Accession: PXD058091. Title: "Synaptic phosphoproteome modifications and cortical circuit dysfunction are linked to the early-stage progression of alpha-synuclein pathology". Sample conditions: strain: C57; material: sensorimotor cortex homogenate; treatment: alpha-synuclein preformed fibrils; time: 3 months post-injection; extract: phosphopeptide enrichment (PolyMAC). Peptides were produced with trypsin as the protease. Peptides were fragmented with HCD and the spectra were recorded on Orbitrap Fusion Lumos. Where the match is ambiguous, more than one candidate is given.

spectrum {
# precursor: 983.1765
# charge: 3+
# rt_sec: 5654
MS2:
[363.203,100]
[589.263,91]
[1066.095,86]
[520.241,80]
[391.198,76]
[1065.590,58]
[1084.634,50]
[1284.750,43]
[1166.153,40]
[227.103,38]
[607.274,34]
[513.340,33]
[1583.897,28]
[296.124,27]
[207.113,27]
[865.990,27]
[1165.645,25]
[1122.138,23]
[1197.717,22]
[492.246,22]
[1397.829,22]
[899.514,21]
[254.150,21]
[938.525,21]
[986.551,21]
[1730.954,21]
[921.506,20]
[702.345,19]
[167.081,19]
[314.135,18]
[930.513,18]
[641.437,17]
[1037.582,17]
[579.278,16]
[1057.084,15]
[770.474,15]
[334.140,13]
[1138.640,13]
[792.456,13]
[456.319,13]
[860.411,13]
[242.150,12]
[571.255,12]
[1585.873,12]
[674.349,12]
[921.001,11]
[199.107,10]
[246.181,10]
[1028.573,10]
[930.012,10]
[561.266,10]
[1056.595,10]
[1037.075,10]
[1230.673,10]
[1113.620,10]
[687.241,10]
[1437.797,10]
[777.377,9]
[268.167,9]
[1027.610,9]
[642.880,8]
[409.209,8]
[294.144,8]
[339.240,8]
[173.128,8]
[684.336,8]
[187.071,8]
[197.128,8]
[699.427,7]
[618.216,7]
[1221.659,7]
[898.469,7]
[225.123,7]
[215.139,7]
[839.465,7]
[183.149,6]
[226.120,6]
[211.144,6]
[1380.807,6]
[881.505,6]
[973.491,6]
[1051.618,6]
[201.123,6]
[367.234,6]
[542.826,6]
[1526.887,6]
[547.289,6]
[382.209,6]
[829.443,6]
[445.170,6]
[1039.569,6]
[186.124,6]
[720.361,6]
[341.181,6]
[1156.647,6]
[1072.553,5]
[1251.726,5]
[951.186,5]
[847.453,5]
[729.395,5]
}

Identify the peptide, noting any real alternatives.
[Gln->pyro-Glu]-QLS[Phospho]PESLGTLQFGELSLGKEEKGPLVK
Estimated confidence: 0.99

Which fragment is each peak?
173.128: internal SL-CO; 183.149: internal PL-CO; 186.124: internal GK; 187.071: internal GE; 197.128: a2; 199.107: internal PE-CO; 201.123: internal SL; 207.113: b2-H2O; 211.144: internal PL; 215.139: internal TL; 225.123: b2; 227.103: internal PE; 242.150: internal LQ; 246.181: y2; 268.167: internal GPL; 294.144: b3-H3PO4; 296.124: internal PES-H2O; 314.135: internal PES; 334.140: internal FGE; 367.234: internal GPLV; 391.198: b4-H3PO4; 456.319: y4; 513.340: y5; 520.241: b5-H3PO4; 542.826: y10 2+; 607.274: b6-H3PO4; 618.216: b5; 641.437: y6; 642.880: y12 2+; 687.241: b6-H2O; 699.427: y13 2+; 720.361: b7-H3PO4; 770.474: y7; 777.377: b8-H3PO4; 792.456: y15 2+; 865.990: y16 2+; 881.505: y8-H2O; 899.514: y8; 921.001: y17-H2O 2+; 921.506: y17-NH3 2+; 930.012: y17 2+; 930.513: y17 2+ isotope; 986.551: y18 2+; 1027.610: y9; 1028.573: y19-NH3 2+; 1037.075: y19 2+; 1037.582: y19 2+ isotope; 1056.595: y20-H2O 2+; 1057.084: y20-NH3 2+; 1065.590: y20 2+; 1066.095: y20 2+ isotope; 1084.634: y10; 1113.620: y21-NH3 2+; 1122.138: y21 2+; 1156.647: y22-H2O 2+; 1165.645: y22 2+; 1166.153: y22 2+ isotope; 1197.717: y11; 1221.659: y23-NH3 2+; 1284.750: y12; 1380.807: y13-NH3; 1397.829: y13; 1526.887: y14; 1583.897: y15; 1730.954: y16

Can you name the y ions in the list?
y2, y4, y5, y6, y7, y8, y9, y10, y11, y12, y13, y14, y15, y16, y17, y18, y19, y20, y21 and y22.